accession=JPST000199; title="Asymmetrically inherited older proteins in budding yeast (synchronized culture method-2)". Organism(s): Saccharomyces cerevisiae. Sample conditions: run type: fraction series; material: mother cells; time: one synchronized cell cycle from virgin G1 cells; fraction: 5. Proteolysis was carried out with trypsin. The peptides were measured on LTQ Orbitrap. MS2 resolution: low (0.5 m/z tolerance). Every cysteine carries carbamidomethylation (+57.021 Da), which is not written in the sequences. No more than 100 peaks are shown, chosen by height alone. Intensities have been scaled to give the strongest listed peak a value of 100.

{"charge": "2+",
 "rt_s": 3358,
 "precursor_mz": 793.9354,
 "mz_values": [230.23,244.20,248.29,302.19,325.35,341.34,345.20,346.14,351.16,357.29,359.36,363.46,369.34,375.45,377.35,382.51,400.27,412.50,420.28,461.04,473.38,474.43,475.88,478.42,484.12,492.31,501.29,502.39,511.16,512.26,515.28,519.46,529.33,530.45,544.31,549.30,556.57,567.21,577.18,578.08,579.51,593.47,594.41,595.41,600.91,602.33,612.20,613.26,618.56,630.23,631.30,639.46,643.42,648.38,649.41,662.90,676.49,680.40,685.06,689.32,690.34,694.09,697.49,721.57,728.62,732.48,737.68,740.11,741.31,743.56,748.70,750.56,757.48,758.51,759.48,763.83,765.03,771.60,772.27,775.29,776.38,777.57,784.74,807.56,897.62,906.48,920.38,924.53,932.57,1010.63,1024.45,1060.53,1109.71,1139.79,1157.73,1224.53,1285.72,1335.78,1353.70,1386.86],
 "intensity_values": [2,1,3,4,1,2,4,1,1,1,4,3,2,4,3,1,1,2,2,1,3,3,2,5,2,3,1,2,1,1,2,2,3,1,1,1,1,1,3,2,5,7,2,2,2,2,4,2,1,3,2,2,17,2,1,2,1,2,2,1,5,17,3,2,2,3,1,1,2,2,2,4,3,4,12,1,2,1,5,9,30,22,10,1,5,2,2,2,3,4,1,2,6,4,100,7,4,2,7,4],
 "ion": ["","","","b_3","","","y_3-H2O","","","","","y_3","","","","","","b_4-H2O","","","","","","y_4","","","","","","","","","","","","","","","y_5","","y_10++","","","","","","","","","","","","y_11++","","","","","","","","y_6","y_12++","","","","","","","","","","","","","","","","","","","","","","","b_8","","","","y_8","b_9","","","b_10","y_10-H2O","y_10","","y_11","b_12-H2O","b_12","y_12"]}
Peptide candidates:
* TVTKPQEIIVDESK (confident)
Explained intensity: 45% | Bond coverage: 9 of 13 | Species: Saccharomyces cerevisiae | Measured neutral mass: 1585.856 Da